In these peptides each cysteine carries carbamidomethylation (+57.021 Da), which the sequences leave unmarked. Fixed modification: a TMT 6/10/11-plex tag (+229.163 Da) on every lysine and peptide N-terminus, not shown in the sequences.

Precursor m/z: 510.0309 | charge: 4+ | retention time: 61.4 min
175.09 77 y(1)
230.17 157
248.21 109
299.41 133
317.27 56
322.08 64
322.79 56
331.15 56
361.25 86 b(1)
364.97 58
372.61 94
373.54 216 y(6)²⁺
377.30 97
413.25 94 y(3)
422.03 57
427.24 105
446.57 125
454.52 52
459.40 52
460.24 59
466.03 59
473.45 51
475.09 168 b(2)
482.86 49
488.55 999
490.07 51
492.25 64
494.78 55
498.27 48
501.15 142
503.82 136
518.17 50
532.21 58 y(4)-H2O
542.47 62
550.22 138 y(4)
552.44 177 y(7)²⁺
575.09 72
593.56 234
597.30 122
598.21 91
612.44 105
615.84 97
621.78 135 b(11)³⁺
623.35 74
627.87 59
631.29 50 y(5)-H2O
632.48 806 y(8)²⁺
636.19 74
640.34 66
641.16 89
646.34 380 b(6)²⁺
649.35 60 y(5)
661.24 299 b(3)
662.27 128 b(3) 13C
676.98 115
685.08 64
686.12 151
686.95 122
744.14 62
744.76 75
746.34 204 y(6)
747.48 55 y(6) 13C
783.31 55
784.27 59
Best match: MNWICKPVHTHR (99%)
Mods: only the fixed ones | Molecular formula: C85[13C]8H147N25[15N]2O20S2 | Share of listed intensity explained: 39% | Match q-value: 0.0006 | Protein: Ribosomal protein L15 (PAPYR_7334, A0ABQ8UDB3) | Protein positions: 146-157 | Organism: Paratrimastix pyriformis | Residues whose order the peaks leave open: T10-H11

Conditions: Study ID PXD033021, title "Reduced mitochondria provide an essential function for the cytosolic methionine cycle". Sample: Paratrimastix pyriformis. Sample conditions: material: cells; tmt channels: differential centrifugation subcellular fractions (LOPIT). Proteins were proteolysed with trypsin. Acquisition details: instrument Orbitrap Fusion, fragmentation CID. The fragment scans are low resolution (about ±0.5 m/z).